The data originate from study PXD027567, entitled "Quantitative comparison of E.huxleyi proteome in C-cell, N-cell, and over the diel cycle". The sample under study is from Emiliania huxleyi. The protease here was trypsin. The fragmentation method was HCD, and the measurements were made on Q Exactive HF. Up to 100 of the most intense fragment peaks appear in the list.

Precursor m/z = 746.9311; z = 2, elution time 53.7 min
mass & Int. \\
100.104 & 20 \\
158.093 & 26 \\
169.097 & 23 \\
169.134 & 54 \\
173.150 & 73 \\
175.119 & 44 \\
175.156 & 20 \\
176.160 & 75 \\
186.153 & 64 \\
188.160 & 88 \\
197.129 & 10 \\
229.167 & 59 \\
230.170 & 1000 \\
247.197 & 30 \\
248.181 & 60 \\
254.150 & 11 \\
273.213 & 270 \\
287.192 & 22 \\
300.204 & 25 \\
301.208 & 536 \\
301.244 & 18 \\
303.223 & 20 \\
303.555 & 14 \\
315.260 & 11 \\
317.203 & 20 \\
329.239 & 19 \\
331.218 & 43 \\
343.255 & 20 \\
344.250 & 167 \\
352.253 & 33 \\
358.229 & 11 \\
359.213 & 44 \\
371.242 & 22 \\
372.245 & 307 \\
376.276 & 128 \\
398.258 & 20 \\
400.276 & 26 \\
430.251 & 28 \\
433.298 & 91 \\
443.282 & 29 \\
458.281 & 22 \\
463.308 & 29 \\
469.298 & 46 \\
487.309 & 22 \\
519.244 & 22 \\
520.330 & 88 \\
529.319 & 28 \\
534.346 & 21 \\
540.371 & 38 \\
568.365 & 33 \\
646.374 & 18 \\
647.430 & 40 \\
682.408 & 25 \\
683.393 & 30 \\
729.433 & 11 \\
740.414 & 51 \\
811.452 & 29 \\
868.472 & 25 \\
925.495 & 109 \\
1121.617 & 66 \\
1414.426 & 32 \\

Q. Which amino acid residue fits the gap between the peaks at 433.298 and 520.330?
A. The two peaks differ by 87.032; this matches serine (S), residue mass 87.032.

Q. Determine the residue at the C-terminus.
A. The residue is lysine (K).

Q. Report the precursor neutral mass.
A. Mass (neutral) 1491.848 Da, computed as (m/z − 1.00728) × 2.

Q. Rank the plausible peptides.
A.
1) [+229.1629]-AAPVGGAGYSGK[+229.1629] (confidence 99%)

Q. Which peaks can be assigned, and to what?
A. 230.170 (cleaved tag) | 301.208 (b1) | 372.245 (b2) | 273.213 (a1) | 344.250 (a2) | 376.276 (y1) | 925.495 (y8) | 433.298 (y2) | 520.330 (y3) | 1121.617 (y10) | 169.134 (internal PV-CO) | 740.414 (y5) | 469.298 (b3) | 540.371 (a4) | 568.365 (b4) | 683.393 (y4) | 811.452 (y6) | 868.472 (y7) | 682.408 (b6) | 169.097 (internal AP) | 254.150 (internal PVG) | 197.129 (internal PV)

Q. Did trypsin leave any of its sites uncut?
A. The peptide contains none.

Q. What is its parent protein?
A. Pyruvate kinase (EMIHUDRAFT_439215, R1EEU6), residues 98 to 109.